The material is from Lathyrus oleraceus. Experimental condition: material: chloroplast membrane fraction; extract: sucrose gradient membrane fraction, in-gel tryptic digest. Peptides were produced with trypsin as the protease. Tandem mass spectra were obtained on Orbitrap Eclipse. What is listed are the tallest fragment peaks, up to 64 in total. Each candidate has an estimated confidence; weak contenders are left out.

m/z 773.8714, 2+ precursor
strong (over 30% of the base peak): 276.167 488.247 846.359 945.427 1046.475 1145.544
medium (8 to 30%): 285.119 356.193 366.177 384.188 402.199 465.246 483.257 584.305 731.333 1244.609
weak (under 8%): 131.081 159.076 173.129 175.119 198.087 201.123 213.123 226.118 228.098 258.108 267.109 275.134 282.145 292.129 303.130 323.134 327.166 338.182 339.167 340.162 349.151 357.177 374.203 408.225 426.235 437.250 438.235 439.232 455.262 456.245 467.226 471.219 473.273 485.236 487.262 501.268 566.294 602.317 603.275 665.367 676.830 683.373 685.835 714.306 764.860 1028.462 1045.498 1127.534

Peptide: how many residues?
Residue count: 15.

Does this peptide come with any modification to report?
Yes, the peptide carries deamidation on N13.

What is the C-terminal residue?
R (arginine).

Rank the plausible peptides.
1) GTGSVVTVDQDPN(deam)TR	high, 99%

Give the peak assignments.
y9+ 1046.475; y10+ 1145.544; y4+ 488.247; y7+ 846.359; y2+ 276.167; y8+ 945.427; b5-H2O+ 384.188; y6+ 731.333; b6-H2O+ 483.257; y11+ 1244.609; b4-H2O+ 285.119; b7-H2O+ 584.305; b5+ 402.199; a5+ 374.203; b4+ 303.130; y5+ 603.275; b8-H2O+ 683.373; b3-H2O+ 198.087; a6+ 473.273; b6+ 501.268; precursor-H2O++ 764.860; y6-NH3+ 714.306; y1+ 175.119; int. VT 201.123; b2+ 159.076; y4-NH3+ 471.219; a2+ 131.081; b7+ 602.317; y10-H2O+ 1127.534; y9-H2O+ 1028.462; int. VT-CO 173.129; a4+ 275.134; y13-H2O++ 685.835

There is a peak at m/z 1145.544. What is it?
The peak at m/z 1145.544 is the ion y10+, which here means the last 10 residues (VTVDQDPNTR), charge 1+.

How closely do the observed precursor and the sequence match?
Theoretical m/z = 773.8708, thus error = +0.8 ppm.

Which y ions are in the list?
y1, y2, y4, y5, y6, y7, y8, y9, y10 and y11.

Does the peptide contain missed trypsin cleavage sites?
No site was missed.